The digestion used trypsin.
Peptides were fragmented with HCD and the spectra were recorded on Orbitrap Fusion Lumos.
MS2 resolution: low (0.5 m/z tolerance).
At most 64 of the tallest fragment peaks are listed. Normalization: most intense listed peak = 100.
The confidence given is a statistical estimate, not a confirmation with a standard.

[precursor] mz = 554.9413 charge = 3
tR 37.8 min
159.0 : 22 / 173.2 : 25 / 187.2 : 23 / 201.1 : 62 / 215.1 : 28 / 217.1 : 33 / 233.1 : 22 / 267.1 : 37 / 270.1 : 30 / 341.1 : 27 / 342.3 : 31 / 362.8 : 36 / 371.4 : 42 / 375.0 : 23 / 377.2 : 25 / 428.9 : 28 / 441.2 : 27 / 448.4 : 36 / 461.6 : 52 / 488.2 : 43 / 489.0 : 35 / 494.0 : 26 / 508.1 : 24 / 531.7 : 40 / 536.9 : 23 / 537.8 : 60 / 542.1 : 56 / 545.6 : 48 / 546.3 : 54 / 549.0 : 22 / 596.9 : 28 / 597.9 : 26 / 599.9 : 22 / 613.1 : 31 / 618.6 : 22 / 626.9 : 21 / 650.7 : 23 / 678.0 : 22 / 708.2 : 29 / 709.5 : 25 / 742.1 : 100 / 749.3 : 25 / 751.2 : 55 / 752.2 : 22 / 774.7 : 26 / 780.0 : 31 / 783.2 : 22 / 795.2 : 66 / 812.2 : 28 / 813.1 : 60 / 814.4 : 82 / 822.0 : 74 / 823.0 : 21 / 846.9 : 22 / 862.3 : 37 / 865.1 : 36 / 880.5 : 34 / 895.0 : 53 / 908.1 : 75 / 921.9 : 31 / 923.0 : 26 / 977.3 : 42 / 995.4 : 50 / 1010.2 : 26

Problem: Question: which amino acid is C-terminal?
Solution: Lysine (K).

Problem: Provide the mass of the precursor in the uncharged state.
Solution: Multiplying (m/z − 1.00728) by 3 gives a neutral mass of 1661.802 Da.

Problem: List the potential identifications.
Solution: RVDGNAEVAFDNIDK [fairly confident]

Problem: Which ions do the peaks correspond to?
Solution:
375.0  y3
751.2  y6
461.6  y8 2+
618.6  y11 2+
542.1  b5
613.1  b6
742.1  b7
371.4  b7 2+
549.0  precursor-H2O 3+
752.2  y6 isotope

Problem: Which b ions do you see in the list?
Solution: b5, b6 and b7.

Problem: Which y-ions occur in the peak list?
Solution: y3, y6, y8 and y11.